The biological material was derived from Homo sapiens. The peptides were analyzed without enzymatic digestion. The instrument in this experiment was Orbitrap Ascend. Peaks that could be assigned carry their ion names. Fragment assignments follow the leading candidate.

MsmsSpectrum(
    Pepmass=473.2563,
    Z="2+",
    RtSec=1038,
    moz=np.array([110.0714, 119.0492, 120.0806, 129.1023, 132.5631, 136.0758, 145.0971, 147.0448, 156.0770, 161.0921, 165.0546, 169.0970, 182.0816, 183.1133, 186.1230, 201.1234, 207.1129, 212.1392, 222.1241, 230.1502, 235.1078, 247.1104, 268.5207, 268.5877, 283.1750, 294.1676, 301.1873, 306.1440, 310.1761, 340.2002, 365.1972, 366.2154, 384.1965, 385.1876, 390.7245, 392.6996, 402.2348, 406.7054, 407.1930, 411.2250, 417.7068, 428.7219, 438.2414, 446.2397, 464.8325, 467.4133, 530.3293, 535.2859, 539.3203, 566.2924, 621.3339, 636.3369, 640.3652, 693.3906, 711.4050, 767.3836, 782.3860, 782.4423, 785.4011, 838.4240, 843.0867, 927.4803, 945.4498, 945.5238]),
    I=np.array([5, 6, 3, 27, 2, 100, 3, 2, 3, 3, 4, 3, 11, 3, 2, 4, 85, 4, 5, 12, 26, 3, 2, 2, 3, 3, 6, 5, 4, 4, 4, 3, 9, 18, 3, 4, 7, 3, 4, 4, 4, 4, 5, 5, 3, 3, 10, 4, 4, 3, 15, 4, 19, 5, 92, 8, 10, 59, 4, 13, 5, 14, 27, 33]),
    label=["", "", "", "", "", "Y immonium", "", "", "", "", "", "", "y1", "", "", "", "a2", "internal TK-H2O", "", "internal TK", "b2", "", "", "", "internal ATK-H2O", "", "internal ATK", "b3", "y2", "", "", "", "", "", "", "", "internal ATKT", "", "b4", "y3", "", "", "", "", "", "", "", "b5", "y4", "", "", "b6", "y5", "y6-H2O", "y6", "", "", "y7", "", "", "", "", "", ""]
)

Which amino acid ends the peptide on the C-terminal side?
Tyrosine, Y.

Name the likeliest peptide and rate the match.
YAATKTKY (99%)

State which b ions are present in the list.
b2, b3, b4, b5 and b6.

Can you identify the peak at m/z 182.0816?
You are looking at y1 at m/z 182.0816, which corresponds to the last residue (Y), charge 1+.